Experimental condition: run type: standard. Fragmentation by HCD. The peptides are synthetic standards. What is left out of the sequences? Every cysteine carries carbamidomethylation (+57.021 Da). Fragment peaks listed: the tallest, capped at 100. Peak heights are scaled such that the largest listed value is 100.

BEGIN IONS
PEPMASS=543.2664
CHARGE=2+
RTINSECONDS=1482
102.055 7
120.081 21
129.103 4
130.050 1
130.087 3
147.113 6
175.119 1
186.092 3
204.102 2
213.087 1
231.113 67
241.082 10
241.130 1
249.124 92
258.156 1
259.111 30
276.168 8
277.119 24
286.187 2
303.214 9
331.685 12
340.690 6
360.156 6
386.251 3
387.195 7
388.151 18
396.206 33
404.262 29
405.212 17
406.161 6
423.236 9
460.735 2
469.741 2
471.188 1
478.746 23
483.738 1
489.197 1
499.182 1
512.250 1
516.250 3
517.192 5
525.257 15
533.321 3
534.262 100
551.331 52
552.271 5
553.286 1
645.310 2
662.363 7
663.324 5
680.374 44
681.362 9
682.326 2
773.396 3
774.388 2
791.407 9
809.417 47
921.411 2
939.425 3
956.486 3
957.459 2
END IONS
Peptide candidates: {"EFEEFTRK": 0.99}
PTMs: none
Calculated monoisotopic mass: 1084.5189 Da
Precursor error: -0.6 ppm
Backbone bonds with an ion: 7 of 7
Neutral mass: 1084.518 Da
Order not fixed by the main ion series: none
Peaks accounted for:
| m/z | ion |
|---|---|
| 102.06 | a1 |
| 120.08 | immonium F |
| 129.10 | y1-H2O |
| 130.09 | y1-NH3 |
| 147.11 | y1 |
| 249.12 | a2 |
| 258.16 | internal-TR |
| 259.11 | b2-H2O |
| 276.17 | y4++ |
| 277.12 | b2 |
| 286.19 | y2-NH3 |
| 303.21 | y2 |
| 331.69 | y5-H2O++ |
| 340.69 | y5++ |
| 386.25 | y3-H2O |
| 388.15 | b3-H2O |
| 396.21 | y6-H2O++ |
| 404.26 | y3 |
| 405.21 | y6++ |
| 406.16 | b3 |
| 469.74 | y7-H2O++ |
| 478.75 | y7++ |
| 517.19 | b4-H2O |
| 533.32 | y4-H2O |
| 534.26 | p-H2O++ |
| 551.33 | y4 |
| 662.36 | y5-H2O |
| 680.37 | y5 |
| 791.41 | y6-H2O |
| 809.42 | y6 |
| 921.41 | b7-H2O |
| 939.43 | b7 |
| 956.49 | y7 |